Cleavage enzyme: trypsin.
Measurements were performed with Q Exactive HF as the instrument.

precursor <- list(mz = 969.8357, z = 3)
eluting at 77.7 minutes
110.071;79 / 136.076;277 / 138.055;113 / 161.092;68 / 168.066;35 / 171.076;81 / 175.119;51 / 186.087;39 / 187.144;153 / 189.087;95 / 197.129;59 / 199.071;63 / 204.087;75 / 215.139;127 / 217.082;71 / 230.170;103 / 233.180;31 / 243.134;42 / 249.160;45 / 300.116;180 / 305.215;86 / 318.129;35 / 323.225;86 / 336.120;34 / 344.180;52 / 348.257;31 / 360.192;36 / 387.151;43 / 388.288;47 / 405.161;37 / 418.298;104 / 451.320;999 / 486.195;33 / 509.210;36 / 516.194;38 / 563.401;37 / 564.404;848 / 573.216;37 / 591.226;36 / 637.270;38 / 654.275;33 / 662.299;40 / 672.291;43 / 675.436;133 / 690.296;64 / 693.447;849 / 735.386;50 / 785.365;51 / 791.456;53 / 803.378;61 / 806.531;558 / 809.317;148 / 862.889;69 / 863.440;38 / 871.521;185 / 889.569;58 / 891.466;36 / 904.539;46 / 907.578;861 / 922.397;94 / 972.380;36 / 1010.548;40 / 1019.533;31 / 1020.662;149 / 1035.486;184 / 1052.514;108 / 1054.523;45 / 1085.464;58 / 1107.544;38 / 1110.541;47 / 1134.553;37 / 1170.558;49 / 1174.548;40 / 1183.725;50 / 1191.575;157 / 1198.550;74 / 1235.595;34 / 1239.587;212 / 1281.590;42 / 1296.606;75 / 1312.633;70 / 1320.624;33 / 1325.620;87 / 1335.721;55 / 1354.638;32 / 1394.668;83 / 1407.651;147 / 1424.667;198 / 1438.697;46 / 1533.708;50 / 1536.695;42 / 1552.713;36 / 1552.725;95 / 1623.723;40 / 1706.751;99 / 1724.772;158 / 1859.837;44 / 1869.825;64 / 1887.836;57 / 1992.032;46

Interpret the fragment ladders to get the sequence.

Neutral precursor mass: 2906.485 Da, from m/z 969.8357 at charge 3+.

The y series goes from the C-terminus, and its starting value is water plus a proton (19.018):
y1 451.320: +432.302 = K(+304.21)
y2 564.404: +113.084 = L/I
y3 693.447: +129.043 = E
y4 806.531: +113.084 = L/I
y5 907.578: +101.047 = T
y6 1020.662: +113.084 = L/I
y7 1183.725: +163.063 = Y
y? 1992.032: +808.307 = an open gap
Whole peptide (MH+) minus the last y ion: 915.46 = an open gap

The b ladder begins at 1.007 (a proton) and is read from the N-terminus:
b2 189.087: +188.080 = a gap (could be G + M, or S + T, in either order)
b3 318.129: +129.042 = E
b4 405.161: +87.032 = S
b? 591.226: +186.065 = a gap (could be W, or A + D, or E + G, in either order)
b? 690.296: +99.070 = V
b? 803.378: +113.082 = L/I
b? 1110.541: +307.163 = an open gap
b? 1239.587: +129.046 = E
b? 1296.606: +57.019 = G
b? 1424.667: +128.061 = Q
b? 1552.725: +128.058 = Q
b? 1724.772: +172.047 = a gap (could be D + G, in either order)
b? 1887.836: +163.064 = Y

Across the two ladders, b 803.378 to the complement of y 1992.032: 113.09 = L/I
Across the two ladders, b 1110.541 to the complement of y 1992.032: 194.07 = a gap (could be G + H, in either order)

From these steps alone: <gap 188.080>ES<gap 186.065>VLL<gap 194.07>EGQQ<gap 172.047>YLTLELK(tmtpro). L is written for L/I.

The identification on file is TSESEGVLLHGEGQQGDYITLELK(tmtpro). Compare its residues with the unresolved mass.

TS weighs 188.080, for the gap of 188.080.
EG weighs 186.064, for the gap of 186.065.
HG weighs 194.080, for the gap of 194.07.
GD weighs 172.048, for the gap of 172.047.
Total: 2906.483 Da calculated, 2906.485 Da from the precursor.

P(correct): 99%
Assignments:
ion	m/z
imm. H	110.07
imm. Y	136.08
a_2	161.09
b_2-H2O	171.08
internal-GQ	186.09
internal-IT-CO	187.14
b_2	189.09
internal-IT-H2O	197.13
internal-SE-H2O	199.07
internal-IT	215.14
internal-SE	217.08
internal-LE	243.13
b_3-H2O	300.12
tag ion	305.22
b_3	318.13
internal-GDY	336.12
internal-TLE	344.18
b_4-H2O	387.15
b_4	405.16
y_1	451.32
b_5-H2O	516.19
y_2	564.40
b_6-H2O	573.22
b_6	591.23
a_7	662.30
y_3-H2O	675.44
b_7	690.30
y_3	693.45
b_8-H2O	785.37
b_8	803.38
y_4	806.53
b_17^2	862.89
y_5-H2O	889.57
y_5	907.58
y_6	1020.66
b_11	1110.54
y_7	1183.73
b_12	1239.59
b_13	1296.61
b_14-NH3	1407.65
b_14	1424.67
b_15	1552.73
b_17-H2O	1706.75
b_17	1724.77
a_18	1859.84
b_18-H2O	1869.83
b_18	1887.84
y_15	1992.03